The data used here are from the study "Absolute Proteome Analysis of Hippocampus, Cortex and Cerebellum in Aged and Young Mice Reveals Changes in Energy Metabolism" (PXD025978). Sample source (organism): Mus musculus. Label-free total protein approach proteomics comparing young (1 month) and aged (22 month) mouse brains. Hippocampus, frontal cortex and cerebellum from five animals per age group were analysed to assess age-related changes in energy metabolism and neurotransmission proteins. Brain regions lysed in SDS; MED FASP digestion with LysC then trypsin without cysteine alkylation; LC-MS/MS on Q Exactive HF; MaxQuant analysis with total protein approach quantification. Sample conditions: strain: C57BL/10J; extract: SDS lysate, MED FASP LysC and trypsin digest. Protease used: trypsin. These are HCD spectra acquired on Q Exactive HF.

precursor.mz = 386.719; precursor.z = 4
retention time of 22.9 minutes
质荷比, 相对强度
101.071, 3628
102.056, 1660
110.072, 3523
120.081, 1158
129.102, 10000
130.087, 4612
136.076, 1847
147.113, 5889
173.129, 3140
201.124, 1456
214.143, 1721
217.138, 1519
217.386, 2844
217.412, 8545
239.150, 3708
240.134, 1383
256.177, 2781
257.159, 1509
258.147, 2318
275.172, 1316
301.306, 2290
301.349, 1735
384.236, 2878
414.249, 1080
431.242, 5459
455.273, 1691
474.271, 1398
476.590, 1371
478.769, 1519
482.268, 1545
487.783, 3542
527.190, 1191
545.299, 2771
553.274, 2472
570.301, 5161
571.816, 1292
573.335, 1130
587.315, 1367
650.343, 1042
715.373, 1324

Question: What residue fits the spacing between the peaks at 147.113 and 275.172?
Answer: It works out to 128.059, which fits glutamine (Q) (residue mass 128.059).

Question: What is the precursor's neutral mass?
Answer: In daltons, 1542.847, from (m/z − 1.00728) × 4.

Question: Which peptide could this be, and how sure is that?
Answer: VRQADITRETVQK, 0.99

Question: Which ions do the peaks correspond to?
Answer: {"Imm-Q": 101.071, "Imm-E": 102.056, "y1-H2O": 129.102, "y1-NH3": 130.087, "y1": 147.113, "int(TV-CO)": 173.129, "int(TV)": 201.124, "b2-NH3": 239.150, "b2": 256.177, "y2-NH3": 258.147, "y2": 275.172, "b3": 384.236, "y7²⁺": 431.242, "b4": 455.273, "y12³⁺": 482.268, "y8²⁺": 487.783, "y9²⁺": 545.299, "b5-NH3": 553.274, "b5": 570.301, "y10-H2O²⁺": 571.816}

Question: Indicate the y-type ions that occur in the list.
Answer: y1, y2, y7, y8, y9 and y12.